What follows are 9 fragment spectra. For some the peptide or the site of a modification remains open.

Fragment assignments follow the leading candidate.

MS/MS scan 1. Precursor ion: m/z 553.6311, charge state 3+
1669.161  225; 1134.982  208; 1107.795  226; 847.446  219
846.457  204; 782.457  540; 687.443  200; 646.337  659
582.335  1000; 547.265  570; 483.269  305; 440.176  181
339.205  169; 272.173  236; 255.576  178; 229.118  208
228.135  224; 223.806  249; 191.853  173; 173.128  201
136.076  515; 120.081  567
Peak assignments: 272.173 is y2 +PR, 547.265 is y4 +QM[Oxidation], 646.337 is y5 +V, 846.457 is y7 +SI, 229.118 is b2 +LD, 483.269 is y4-CH4SO, 582.335 is y5-CH4SO, 782.457 is y7-CH4SO
Candidate peptides:
#1 LDGVDSLLSIVQM[Oxidation]PR - fairly high
PTMs: oxidation on M13
Cleavages seen: 5 of 14
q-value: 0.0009
Order not fixed by the main ion series: L1-D2, G3-L8, S9-I10, Q12-M13, P14-R15

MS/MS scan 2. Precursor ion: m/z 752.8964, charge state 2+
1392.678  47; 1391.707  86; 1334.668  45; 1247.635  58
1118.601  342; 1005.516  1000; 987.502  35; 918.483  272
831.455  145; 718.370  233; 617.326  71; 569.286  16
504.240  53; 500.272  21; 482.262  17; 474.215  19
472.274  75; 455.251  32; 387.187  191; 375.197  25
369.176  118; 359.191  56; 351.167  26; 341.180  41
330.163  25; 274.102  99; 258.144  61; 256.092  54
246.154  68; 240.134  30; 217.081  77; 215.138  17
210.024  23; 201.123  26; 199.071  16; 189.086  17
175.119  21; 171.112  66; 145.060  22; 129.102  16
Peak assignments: 175.119 is y1 +R, 246.154 is y2 +A, 375.197 is y3 +E, 504.240 is y4 +E, 617.326 is y5 +L, 718.370 is y6 +T, 831.455 is y7 +L, 918.483 is y8 +S, 1005.516 is y9 +S, 1118.601 is y10 +I, 1247.635 is y11 +E, 1334.668 is y12 +S, 1391.707 is y13 +G, 171.112 is b2 +IG, 258.144 is b3 +S, 387.187 is b4 +E, 500.272 is b5 +I, 987.502 is y9-H2O, 240.134 is b3-H2O, 369.176 is b4-H2O, 482.262 is b5-H2O, 569.286 is b6-H2O, 359.191 is a4, 472.274 is a5, 145.060 is int(GS), 189.086 is int(SE-CO), 199.071 is int(SE-H2O), 201.123 is int(IS), 215.138 is int(LT), 217.081 is int(SE), 256.092 is int(GSE-H2O), 274.102 is int(GSE), 330.163 is int(SEI)
Candidate peptides:
#1 IGSEISSLTLEEAR - high
PTMs: none
Cleavages seen: 13 of 13
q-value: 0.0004
Order not fixed by the main ion series: none

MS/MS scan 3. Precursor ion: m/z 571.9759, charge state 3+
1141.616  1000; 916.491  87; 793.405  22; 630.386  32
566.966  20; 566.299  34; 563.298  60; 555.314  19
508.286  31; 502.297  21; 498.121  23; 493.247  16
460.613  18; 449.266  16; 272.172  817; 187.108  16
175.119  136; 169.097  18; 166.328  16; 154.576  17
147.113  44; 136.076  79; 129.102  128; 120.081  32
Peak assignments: 175.119 is y1 +R, 502.297 is y4 +EVV, 630.386 is y5 +K, 916.491 is y9, 508.286 is y10^2 +V, 793.405 is y15^2, 566.299 is parent-NH3^3
Candidate peptides:
#1 KLQAEEVGGGDKEVVR - fairly high
PTMs: none
Cleavages seen: 6 of 15
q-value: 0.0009
Species: Arabidopsis thaliana
Order not fixed by the main ion series: L2-E6, G8-D11, E13-V15

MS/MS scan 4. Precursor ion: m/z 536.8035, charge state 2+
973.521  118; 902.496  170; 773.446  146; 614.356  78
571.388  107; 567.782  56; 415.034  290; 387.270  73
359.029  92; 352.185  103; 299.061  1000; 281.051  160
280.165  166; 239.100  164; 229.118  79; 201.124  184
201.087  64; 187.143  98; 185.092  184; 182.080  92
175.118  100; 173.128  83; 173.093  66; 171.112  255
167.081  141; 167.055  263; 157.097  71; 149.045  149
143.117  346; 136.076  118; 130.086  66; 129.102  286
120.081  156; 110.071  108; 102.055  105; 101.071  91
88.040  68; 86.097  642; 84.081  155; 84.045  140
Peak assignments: 175.118 is y1 +R, 387.270 is y3 +IV, 571.388 is y5 +AL, 773.446 is y7 +SD, 902.496 is y8 +E, 973.521 is y9 +A, 171.112 is b2 +VA, 143.117 is a2, 84.045 is imm. E-H2O, 86.097 is imm. L/I, 88.040 is imm. D, 102.055 is imm. E
Candidate peptides:
#1 VAESDALIVR - high
PTMs: none
Cleavages seen: 6 of 9
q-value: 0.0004
Species: Arabidopsis thaliana
Order not fixed by the main ion series: S4-D5, A6-L7, I8-V9

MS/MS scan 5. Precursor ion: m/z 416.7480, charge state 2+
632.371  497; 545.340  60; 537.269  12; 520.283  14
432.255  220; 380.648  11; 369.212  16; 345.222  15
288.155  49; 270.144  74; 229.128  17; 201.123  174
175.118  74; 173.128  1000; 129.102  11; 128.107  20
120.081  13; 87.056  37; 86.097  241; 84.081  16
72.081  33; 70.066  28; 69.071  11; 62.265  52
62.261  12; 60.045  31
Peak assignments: 175.118 is y1 +R, 345.222 is y3 +VA, 432.255 is y4 +S, 545.340 is y5 +I, 632.371 is y6 +S, 201.123 is b2 +SI, 288.155 is b3 +S, 229.128 is y2-NH3, 270.144 is b3-H2O, 60.045 is a1, 173.128 is a2, 72.081 is imm. V, 86.097 is imm. L/I
Candidate peptides:
#1 SISISVAR - fairly high
PTMs: none
Cleavages seen: 5 of 7
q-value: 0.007
Species: Homo sapiens
Order not fixed by the main ion series: S1-I2, V6-A7

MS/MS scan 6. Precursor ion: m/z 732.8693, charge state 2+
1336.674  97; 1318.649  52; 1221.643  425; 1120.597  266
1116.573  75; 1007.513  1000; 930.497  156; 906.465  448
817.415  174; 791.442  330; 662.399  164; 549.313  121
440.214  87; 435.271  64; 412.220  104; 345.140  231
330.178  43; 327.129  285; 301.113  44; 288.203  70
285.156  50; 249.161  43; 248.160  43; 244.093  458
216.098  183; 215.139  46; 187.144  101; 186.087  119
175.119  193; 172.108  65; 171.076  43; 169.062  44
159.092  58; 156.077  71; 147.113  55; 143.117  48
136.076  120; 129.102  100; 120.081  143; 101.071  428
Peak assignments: 175.119 is y1 +R, 906.465 is y9, 1007.513 is y10 +T, 1120.597 is y11 +I, 1221.643 is y12 +T, 244.093 is b2 +EN, 345.140 is b3 +T, 1318.649 is y13-NH3, 327.129 is b3-H2O, 440.214 is b4-H2O, 216.098 is a2, 187.144 is int(TI-CO), 215.139 is int(TI)
Candidate peptides:
#1 ENTITSSTSSPKGR - fairly high
PTMs: none
Cleavages seen: 5 of 13
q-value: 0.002
Order not fixed by the main ion series: E1-N2, S6-G13

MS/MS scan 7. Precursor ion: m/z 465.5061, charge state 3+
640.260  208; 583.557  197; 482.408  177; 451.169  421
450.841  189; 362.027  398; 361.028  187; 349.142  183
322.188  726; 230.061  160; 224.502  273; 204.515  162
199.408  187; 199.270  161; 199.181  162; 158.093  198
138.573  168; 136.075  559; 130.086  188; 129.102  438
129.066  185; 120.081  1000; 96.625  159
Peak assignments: none made
Candidate peptides: unassigned

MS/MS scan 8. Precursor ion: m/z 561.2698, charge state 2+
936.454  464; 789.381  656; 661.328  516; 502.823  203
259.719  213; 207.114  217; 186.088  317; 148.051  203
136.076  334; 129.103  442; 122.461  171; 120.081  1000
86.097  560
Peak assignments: 661.328 is y6, 789.381 is y7 +Q, 936.454 is y8 +F, 186.088 is b2 +NA, 120.081 is imm. F
Candidate peptides:
#1 NAFQESVGNR - fairly high
PTMs: none
Cleavages seen: 3 of 9
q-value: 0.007
Species: Arabidopsis thaliana
Order not fixed by the main ion series: N1-A2, E5-R10

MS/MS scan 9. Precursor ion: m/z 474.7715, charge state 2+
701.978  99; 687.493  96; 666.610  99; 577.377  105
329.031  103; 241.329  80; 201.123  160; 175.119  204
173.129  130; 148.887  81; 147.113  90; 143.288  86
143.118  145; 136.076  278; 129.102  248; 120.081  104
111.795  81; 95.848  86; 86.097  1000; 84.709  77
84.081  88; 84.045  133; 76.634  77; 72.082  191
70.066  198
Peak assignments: none made
Candidate peptides: no reliable match

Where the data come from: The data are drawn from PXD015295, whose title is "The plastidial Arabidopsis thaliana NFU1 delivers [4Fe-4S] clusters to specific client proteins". Derived from Arabidopsis thaliana. The study examines which chloroplast iron-sulfur proteins receive [4Fe-4S] clusters from the Arabidopsis transfer protein NFU1. The digest was prepared with trypsin. Spectrometer: Q Exactive. Fragment m/z values are singly charged equivalents where a charge could be assigned, and as recorded otherwise.